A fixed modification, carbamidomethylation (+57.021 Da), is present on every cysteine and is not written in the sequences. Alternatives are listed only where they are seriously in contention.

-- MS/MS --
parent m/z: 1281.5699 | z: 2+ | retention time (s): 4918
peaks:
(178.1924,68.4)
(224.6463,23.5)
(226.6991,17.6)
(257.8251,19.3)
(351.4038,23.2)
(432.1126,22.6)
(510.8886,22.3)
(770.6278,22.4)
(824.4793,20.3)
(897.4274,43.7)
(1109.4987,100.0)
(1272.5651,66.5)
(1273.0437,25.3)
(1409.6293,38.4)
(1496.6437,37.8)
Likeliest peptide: LCDFGSATTISHYPDYSWSAQR
Assignment confidence: 0.60
Competing matches: other (0.40)
Fragment matches: 897.4274 is y7+ | 1109.4987 is y9+ | 1272.5651 is y10+ | 1273.0437 is parent-NH3++ | 1409.6293 is y11+ | 1496.6437 is y12+

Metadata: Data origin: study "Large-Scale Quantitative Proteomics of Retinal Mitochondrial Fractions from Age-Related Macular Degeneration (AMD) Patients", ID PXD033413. The biological source of the sample is Homo sapiens. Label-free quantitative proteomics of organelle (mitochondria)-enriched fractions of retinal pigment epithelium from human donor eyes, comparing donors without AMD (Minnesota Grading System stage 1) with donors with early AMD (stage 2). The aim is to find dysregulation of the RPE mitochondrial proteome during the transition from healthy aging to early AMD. Enzyme used for proteolysis: trypsin. The peptides were measured on Orbitrap Fusion Lumos.